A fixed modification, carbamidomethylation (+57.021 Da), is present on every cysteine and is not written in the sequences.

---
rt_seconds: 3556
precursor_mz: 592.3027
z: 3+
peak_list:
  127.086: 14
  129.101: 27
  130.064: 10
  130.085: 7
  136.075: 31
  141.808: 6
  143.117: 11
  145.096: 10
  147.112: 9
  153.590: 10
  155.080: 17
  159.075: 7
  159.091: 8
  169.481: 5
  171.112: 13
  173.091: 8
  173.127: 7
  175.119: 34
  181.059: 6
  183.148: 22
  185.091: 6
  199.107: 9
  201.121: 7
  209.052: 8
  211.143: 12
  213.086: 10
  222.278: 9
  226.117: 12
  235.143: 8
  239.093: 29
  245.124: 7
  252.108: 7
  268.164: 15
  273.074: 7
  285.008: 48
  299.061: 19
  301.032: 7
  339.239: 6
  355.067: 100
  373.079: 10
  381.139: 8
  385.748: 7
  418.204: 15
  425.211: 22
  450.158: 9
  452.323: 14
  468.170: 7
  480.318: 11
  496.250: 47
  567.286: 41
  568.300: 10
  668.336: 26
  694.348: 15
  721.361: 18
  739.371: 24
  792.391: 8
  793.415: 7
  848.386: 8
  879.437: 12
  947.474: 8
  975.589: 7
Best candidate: IGPLVEGPDSAATAAYSR, near certain
Calculated mass: 1773.8897 Da; Mass error: -1.9 ppm; Cleavages seen: 9 of 17; Protein: Uncharacterized protein (NITMOv2_0005, A0A0K2G6I1); Position in protein: 161-178; Taxon: Nitrospira moscoviensis; Precursor neutral mass: 1773.886 Da; Order not fixed by the main ion series: I1-G2, L4-V5, E6-A11, Y16-S17
Peak identities: 136.075 = immonium Y, 143.117 = a2, 171.112 = b2, 175.119 = y1, 245.124 = y2-NH3, 268.164 = b3, 425.211 = y3, 452.323 = a5, 480.318 = b5, 496.250 = y4, 567.286 = y5, 668.336 = y6, 721.361 = y7-H2O, 739.371 = y7, 792.391 = y8-H2O, 879.437 = y9-H2O, 947.474 = b10-H2O

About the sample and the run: The material is from Nitrospira moscoviensis. Sample details: run type: fraction series; strain: M-1; genome: NZ_CP011801.1; material: cells; medium: NOB mineral salts medium with nitrite; setting: membrane bioreactor, steady state; extract: soluble protein fraction, high pH reversed-phase fractionated; fraction: high pH fraction 4. Enzymatic digestion was performed using trypsin. Mass spectrometer: Q Exactive.